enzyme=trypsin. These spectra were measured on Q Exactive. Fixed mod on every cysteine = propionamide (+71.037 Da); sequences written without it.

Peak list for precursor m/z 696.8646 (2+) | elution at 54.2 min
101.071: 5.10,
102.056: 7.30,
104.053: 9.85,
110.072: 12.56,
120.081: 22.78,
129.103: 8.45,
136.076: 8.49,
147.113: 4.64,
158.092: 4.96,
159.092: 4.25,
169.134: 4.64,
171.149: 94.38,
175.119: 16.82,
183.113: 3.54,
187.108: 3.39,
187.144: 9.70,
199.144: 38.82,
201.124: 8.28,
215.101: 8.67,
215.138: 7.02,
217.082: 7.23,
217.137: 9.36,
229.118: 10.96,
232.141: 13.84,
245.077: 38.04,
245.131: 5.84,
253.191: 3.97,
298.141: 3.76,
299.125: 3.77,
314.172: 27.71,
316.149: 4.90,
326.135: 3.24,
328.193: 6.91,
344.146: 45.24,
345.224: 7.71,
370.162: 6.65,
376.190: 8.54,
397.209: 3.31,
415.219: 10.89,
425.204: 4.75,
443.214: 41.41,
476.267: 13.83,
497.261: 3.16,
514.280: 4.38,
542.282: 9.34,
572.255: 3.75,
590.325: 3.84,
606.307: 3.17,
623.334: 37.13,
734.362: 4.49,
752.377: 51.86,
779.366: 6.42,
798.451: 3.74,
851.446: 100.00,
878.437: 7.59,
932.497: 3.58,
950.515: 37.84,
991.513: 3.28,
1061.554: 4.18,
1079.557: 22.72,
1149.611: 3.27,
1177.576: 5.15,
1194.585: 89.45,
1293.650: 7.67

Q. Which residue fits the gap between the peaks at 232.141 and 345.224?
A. The spacing of 113.083 matches leucine or isoleucine (L/I), whose residue mass is 113.084.

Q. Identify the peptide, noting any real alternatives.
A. VVDEVVEFMLGR [99%]

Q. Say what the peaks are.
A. y1+ = 175.119 | y2+ = 232.141 | y3+ = 345.224 | y4+ = 476.267 | y5+ = 623.334 | y6+ = 752.377 | y7+ = 851.446 | y8+ = 950.515 | y9+ = 1079.557 | y10+ = 1194.585 | y11+ = 1293.650 | b2+ = 199.144 | b3+ = 314.172 | b4+ = 443.214 | b5+ = 542.282 | y1-NH3+ = 158.092 | y5-NH3+ = 606.307 | y6-H2O+ = 734.362 | y8-H2O+ = 932.497 | y9-H2O+ = 1061.554 | b4-H2O+ = 425.204 | a2+ = 171.149 | a4+ = 415.219 | int. VD-CO = 187.108 | int. EV-CO = 201.124 | int. VD = 215.101 | int. DE-CO = 217.082 | int. ML-CO = 217.137 | int. EV = 229.118 | int. DE = 245.077 | int. ML = 245.131 | int. VDE-H2O = 326.135 | int. VDE = 344.146 | int. VEF = 376.190 | Imm-E = 102.056 | Imm-M = 104.053 | Imm-F = 120.081